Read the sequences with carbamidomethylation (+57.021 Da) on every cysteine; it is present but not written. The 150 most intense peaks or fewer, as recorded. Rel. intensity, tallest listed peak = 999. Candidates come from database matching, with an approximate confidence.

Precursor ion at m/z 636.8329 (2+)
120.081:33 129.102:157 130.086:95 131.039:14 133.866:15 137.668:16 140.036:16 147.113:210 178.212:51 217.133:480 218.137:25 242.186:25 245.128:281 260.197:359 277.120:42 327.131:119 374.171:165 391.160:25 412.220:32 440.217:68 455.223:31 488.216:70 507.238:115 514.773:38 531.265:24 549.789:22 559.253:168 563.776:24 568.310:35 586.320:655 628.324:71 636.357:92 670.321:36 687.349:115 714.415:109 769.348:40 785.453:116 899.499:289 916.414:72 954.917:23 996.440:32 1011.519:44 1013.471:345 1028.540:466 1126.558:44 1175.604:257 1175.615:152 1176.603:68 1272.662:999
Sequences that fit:
#1 PFENAKPNDIK	very high, 99%
PTMs: none
Molecular formula: C57H89N15O18
Error: +0.2 ppm
Explained intensity: 92%
Backbone bonds with an ion: 8 of 10
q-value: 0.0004
Species: Trichoplusia ni
Measured neutral mass: 1271.651 Da
Order not fixed by the main ion series: P7-D9
Identified fragments:
120.081	imm. F
129.102	y1-H2O
130.086	y1-NH3
147.113	y1
217.133	a2
218.137	a2 isotope
242.186	y2-H2O
245.128	b2
260.197	y2
277.120	internal-FE
327.131	internal-PND
374.171	b3
391.160	internal-FEN
440.217	internal-PNDI
455.223	internal-KPND
488.216	b4
507.238	b9²⁺
514.773	y9²⁺
559.253	b5
563.776	b10²⁺
568.310	y5-H2O
586.320	y5
628.324	prec-NH3²⁺
670.321	b6-NH3
687.349	b6
714.415	y6
785.453	y7
899.499	y8
996.440	b9-NH3
1011.519	y9-NH3
1013.471	b9
1028.540	y9
1126.558	b10
1175.604	y10
1176.603	y10 isotope
1272.662	prec

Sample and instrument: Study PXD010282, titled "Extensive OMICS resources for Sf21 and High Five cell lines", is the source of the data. Species in the dataset: Spodoptera frugiperda and Trichoplusia ni. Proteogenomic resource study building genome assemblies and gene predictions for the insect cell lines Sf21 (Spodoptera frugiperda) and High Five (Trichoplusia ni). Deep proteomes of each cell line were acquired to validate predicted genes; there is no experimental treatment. Sample details: strain: High Five; material: cells; extract: tryptic peptides, high pH reversed-phase prefractionated; method: MaxQuant Andromeda peak list, HCD FTMS. Protease for the digest: trypsin. Fragment peaks have been charge-reduced to 1+ wherever their charge could be determined.